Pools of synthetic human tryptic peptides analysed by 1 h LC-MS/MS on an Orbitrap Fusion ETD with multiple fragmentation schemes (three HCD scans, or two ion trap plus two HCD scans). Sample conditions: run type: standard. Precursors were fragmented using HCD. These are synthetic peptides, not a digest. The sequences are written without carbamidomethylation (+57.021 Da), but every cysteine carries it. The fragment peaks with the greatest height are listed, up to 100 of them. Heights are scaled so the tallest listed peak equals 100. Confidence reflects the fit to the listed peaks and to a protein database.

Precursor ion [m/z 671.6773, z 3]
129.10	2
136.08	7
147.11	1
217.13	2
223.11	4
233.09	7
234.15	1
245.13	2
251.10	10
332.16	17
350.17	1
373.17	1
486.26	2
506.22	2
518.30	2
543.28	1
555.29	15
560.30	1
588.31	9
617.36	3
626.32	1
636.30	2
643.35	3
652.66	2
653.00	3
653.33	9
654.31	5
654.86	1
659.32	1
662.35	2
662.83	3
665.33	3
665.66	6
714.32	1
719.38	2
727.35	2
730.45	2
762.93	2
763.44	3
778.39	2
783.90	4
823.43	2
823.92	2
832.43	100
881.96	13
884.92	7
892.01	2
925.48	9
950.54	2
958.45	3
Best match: YSVPEETEKGYIVGNISK
Probability: 99%
Mods: none | Calculated monoisotopic mass: 2012.0102 Da | Precursor error: -0.1 ppm | Bonds covered: 12 of 17
Assigned peaks: [(147.11, "y1"), (234.15, "y2"), (518.30, "y5"), (617.36, "y6"), (730.45, "y7"), (950.54, "y9"), (654.86, "y12^2+"), (719.38, "y13^2+"), (783.90, "y14^2+"), (832.43, "y15^2+"), (555.29, "y15^3+"), (881.96, "y16^2+"), (588.31, "y16^3+"), (925.48, "y17^2+"), (251.10, "b2"), (350.17, "b3"), (129.10, "y1-H2O"), (823.43, "y15-H2O^2+"), (823.92, "y15-NH3^2+"), (233.09, "b2-H2O"), (332.16, "b3-H2O"), (223.11, "a2"), (136.08, "imm(Y)")]